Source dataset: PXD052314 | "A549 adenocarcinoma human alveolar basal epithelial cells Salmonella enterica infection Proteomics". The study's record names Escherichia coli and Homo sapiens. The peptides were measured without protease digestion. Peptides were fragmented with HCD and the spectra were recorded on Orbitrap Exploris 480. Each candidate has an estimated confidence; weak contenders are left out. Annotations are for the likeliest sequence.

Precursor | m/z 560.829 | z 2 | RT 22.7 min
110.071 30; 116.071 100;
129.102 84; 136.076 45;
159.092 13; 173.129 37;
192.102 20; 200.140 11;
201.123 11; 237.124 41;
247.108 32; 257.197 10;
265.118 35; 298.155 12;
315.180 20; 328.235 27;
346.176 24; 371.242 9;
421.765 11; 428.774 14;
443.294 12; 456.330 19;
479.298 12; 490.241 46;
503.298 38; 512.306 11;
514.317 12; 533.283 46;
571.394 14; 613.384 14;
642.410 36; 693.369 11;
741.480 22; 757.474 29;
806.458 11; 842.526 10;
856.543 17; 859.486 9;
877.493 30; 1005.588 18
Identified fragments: y(1) +P (116.07) | y(4) +KAK (443.29) | y(5) +K (571.39) | y(6) +W (757.47) | y(7) +V (856.54) | y(7)^2 (428.77) | y(8)^2 +T (479.30) | b(2) +YT (265.12) | b(6) (806.46) | b(7) +A (877.49) | b(8) +K (1005.59) | b(8)^2 (503.30) | b(2)-H2O (247.11) | b(3)-H2O (346.18) | b(7)-H2O (859.49) | a(2) (237.12) | internal TV-CO (173.13) | internal KA (200.14) | internal TV (201.12) | internal KK (257.20) | internal WK (315.18) | internal KKA (328.24) | internal KKAK (456.33) | internal WKKA (514.32) | immonium Y (136.08) | immonium W (159.09)
Sequence: YTVWKKAKP 0.99
Elemental formula: C55H85N13O12
Calculated mass: 1119.6441 Da
Share of listed intensity explained: 64%
Bond coverage: 8 of 8
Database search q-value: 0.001